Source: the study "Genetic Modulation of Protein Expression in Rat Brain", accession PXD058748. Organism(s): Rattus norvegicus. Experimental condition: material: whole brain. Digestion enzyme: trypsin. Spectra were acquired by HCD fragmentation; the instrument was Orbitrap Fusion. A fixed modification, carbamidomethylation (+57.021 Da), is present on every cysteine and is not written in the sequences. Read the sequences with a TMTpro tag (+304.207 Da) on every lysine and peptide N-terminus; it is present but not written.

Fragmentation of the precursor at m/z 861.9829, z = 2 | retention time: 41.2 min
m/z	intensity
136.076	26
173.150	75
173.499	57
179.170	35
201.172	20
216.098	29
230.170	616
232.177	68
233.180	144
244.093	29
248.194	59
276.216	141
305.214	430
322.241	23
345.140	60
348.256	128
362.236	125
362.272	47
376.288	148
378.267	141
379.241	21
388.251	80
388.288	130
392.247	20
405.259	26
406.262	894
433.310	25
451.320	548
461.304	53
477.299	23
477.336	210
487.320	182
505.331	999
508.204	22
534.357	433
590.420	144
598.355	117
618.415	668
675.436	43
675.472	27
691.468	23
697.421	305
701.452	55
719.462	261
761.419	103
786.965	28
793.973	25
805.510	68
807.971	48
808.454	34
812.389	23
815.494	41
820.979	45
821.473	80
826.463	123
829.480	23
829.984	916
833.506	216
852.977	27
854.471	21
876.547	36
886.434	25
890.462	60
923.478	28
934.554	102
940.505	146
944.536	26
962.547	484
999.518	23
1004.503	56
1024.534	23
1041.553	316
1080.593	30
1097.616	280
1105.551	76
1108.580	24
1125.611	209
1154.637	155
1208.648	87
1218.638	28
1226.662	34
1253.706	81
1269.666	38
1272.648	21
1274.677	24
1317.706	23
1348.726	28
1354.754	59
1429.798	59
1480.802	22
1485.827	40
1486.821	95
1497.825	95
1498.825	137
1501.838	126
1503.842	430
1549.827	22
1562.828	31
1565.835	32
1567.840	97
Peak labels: 451.320 = y_1, 598.355 = y_2, 761.419 = y_3, 890.462 = y_4, 1004.503 = y_5, 1105.551 = y_6, 1218.638 = y_7, 1317.706 = y_8, 406.262 = b_1, 505.331 = b_2, 618.415 = b_3, 719.462 = b_4, 833.506 = b_5, 962.547 = b_6, 1125.611 = b_7, 1272.648 = b_8, 433.310 = y_1-H2O, 534.357 = y_2-CH4SO, 697.421 = y_3-CH4SO, 826.463 = y_4-CH4SO, 940.505 = y_5-CH4SO, 1041.553 = y_6-CH4SO, 1154.637 = y_7-CH4SO, 1253.706 = y_8-CH4SO, 487.320 = b_2-H2O, 701.452 = b_4-H2O, 815.494 = b_5-H2O, 944.536 = b_6-H2O, 1108.580 = b_7-NH3, 1208.648 = b_8-CH4SO, 378.267 = a_1, 477.336 = a_2, 590.420 = a_3, 691.468 = a_4, 805.510 = a_5, 934.554 = a_6, 1097.616 = a_7, 829.984 = precursor-CH4SO^2, 852.977 = precursor-H2O^2, 216.098 = internal TN, 244.093 = internal NE, 345.140 = internal TNE, 508.204 = internal TNEY, 136.076 = Imm-Y, 305.214 = cleaved tag
Putative peptide: TVITNEYM(ox)K
Chance of being right: 0.99
PTMs: oxidation on M8
Precursor error: -0.4 ppm
Bonds covered: 8 of 8
Protein match: Phosphatidylinositol transfer protein alpha isoform (Pitpna, P16446)
Location: 97-105
Protein's organism: Rattus norvegicus
Measured neutral mass: 1721.951 Da
Order taken from the database: none